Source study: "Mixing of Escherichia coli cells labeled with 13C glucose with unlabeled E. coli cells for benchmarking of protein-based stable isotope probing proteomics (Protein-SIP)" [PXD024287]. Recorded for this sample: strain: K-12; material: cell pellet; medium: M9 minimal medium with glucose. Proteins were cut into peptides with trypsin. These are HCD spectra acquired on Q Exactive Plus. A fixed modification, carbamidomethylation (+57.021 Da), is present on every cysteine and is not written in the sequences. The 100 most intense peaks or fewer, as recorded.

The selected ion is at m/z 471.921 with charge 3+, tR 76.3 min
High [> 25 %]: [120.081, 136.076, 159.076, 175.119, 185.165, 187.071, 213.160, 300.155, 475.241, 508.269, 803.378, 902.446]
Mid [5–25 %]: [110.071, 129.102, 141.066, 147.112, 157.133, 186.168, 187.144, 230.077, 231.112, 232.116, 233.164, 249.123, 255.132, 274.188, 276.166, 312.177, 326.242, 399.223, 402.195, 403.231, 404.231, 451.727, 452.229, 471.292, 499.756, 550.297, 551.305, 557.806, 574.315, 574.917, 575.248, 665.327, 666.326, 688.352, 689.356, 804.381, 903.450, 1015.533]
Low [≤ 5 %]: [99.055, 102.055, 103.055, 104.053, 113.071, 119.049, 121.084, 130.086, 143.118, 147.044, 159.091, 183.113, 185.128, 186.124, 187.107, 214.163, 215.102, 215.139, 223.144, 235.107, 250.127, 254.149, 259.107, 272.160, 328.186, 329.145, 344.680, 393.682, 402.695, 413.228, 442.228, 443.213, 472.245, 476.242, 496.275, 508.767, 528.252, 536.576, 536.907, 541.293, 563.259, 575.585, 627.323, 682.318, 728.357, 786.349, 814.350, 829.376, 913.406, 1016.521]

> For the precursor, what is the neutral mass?
1412.741 Da, obtained as 3 × (m/z − 1.00728).

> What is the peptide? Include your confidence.
* DALVLVDNVYHR: confident, 99%

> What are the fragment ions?
immonium H at 110.07, immonium Y at 136.08, internal AL-CO at 157.13, a2 at 159.08, y1 at 175.12, internal AL at 185.13, internal LV-CO at 185.17, internal LV-CO 13C at 186.17, b2 at 187.07, internal VD-CO at 187.11, internal LV at 213.16, internal LV 13C at 214.16, internal VD at 215.10, internal DN at 230.08, a3 at 272.16, b3 at 300.16, y2 at 312.18, internal LVL at 326.24, internal LVD at 328.19, internal VDN at 329.15, y5^2 at 344.68, y6-NH3^2 at 393.68, b4 at 399.22, y6^2 at 402.20, y6^2 13C at 402.70, internal LVDN at 442.23, y7-NH3^2 at 443.21, y7^2 at 451.73, y7^2 13C at 452.23, y3 at 475.24, y3 13C at 476.24, y8-NH3^2 at 499.76, y8^2 at 508.27, y8^2 13C at 508.77, y9^2 at 557.81, y5 at 688.35, y5 13C at 689.36, y6-NH3 at 786.35, y6 at 803.38, y6 13C at 804.38, y7 at 902.45, y7 13C at 903.45, y8 at 1015.53